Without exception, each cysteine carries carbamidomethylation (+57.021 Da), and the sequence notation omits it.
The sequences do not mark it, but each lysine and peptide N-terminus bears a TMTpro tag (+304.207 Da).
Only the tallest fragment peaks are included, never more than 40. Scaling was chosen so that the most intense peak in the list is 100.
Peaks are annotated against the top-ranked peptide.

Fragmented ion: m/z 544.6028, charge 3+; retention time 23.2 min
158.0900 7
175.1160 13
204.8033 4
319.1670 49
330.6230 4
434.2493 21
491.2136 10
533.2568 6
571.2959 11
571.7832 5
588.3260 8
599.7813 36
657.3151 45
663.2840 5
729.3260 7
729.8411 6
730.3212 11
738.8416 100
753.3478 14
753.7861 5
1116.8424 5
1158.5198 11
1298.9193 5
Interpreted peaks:
175.1160,y1 +R
319.1670,y3 +SG
491.2136,y5 +GD
599.7813,y13 2+
434.2493,b1 +E
588.3260,b3 +PG
571.2959,b9 2+
657.3151,b11 2+ +GD
729.3260,b13 2+ +SG
158.0900,y1-NH3
Peptide matches: {"EPGPAGRGDGDSGR": "fairly confident, 90%"}
Mods: only the fixed ones | Molecular formula: C59[13C]7H107N21[15N]2O25 | Monoisotopic mass: 1630.7984 Da | Precursor mass error: -7.2 ppm | Share of listed intensity explained: 54% | Backbone bonds with an ion: 5 of 13 | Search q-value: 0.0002 | Protein: Epiplakin (EPPK1, P58107)

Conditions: Species in the dataset: Homo sapiens and Bos taurus. Sample conditions: strain: Expi293; material: cell line tryptic peptides; treatment: Tris quench. The peptides result from digestion with trypsin. Instrument: Orbitrap Ascend, HCD.